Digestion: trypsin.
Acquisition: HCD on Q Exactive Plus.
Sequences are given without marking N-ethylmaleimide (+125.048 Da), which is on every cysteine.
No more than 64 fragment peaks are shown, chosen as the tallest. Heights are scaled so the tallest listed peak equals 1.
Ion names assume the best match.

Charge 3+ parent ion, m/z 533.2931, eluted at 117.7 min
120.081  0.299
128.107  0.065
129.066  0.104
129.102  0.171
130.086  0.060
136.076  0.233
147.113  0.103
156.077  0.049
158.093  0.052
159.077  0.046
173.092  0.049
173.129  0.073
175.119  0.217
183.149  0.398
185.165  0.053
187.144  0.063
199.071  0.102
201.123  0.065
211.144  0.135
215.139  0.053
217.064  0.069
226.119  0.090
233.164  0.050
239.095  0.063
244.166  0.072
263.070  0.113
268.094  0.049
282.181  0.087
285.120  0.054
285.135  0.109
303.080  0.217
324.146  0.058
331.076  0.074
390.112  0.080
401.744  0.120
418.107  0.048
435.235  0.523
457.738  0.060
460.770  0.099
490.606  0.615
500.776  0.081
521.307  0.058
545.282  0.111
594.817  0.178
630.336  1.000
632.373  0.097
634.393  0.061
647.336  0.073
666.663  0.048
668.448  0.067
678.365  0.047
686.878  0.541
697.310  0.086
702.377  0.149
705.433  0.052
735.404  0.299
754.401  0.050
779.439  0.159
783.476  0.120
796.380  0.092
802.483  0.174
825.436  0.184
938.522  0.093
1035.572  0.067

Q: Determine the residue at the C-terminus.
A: R, that is, arginine.

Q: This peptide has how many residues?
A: Residues: 14.

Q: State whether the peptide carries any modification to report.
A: No reportable modification.

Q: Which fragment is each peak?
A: [(120.081, "F immonium"), (129.066, "b2"), (136.076, "Y immonium"), (158.093, "y1-NH3"), (175.119, "y1"), (183.149, "int. PL-CO"), (211.144, "int. PL"), (226.119, "b3"), (282.181, "int. APL"), (285.135, "int. HF"), (435.235, "y3"), (490.606, "y12+++"), (545.282, "y8++"), (594.817, "y9++"), (630.336, "y10++"), (678.365, "y11-NH3++"), (686.878, "y11++"), (735.404, "y12++")]

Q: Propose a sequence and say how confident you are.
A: GAPLAVVHFRDPYR
Posterior probability: 0.99